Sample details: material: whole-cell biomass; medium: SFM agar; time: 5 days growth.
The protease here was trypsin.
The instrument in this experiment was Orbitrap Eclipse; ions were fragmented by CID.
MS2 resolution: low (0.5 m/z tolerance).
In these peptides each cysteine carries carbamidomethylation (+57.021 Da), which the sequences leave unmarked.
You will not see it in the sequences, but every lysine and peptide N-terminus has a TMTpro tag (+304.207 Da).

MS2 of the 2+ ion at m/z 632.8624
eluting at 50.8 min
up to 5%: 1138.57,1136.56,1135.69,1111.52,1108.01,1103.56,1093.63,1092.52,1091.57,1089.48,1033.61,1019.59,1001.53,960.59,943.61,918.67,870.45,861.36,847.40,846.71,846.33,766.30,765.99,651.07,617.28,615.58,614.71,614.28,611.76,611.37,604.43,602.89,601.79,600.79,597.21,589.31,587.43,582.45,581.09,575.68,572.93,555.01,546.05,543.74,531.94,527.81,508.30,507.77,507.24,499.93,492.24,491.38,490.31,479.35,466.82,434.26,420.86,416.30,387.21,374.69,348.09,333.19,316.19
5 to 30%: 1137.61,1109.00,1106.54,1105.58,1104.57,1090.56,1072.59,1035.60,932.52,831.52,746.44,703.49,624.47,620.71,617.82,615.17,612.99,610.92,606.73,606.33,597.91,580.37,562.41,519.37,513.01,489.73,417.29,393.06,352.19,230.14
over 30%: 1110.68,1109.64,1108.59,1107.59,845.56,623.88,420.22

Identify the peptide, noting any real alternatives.
DVLAQTSAR
Probability correct: 0.99

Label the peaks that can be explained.
316.19 = y3-17 | 333.19 = y3 | 416.30 = y4-18 | 420.22 = b1 | 434.26 = y4 | 491.38 = a2 | 519.37 = b2 | 562.41 = y5 | 604.43 = a3 | 623.88 = p-18^2+ | 703.49 = b4 | 746.44 = y7 | 831.52 = b5 | 845.56 = y8 | 932.52 = b6 | 1001.53 = b7-18 | 1019.59 = b7 | 1072.59 = b8-18 | 1090.56 = b8 | 1091.57 = b8 13C